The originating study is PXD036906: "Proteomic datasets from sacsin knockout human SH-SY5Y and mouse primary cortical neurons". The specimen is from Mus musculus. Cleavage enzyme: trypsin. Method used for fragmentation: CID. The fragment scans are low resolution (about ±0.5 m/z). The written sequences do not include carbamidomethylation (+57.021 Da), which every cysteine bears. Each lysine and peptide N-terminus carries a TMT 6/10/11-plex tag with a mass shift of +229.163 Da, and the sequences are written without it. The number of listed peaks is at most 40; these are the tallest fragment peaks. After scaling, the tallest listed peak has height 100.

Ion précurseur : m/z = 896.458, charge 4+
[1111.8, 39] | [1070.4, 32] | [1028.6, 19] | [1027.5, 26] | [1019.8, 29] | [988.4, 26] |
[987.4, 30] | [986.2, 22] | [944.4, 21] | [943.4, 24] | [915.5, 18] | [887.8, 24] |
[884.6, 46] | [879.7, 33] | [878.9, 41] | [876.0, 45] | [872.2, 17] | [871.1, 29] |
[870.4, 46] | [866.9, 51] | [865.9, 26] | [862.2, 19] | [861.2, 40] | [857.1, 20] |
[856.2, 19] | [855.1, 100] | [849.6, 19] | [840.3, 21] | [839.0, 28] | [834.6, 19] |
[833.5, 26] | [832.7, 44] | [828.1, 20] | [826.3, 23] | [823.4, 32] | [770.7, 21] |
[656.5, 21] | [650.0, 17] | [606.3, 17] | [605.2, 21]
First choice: M[Oxidation]AAEFIQQFNNQAFSVGQQLVFSFNDK
Probability: 60%
Measured neutral mass: 3581.803 Da
Explained peaks: y3 605.2, y13++ 849.6, b13-H2O++ 861.2, b13++ 870.4, b14++ 943.4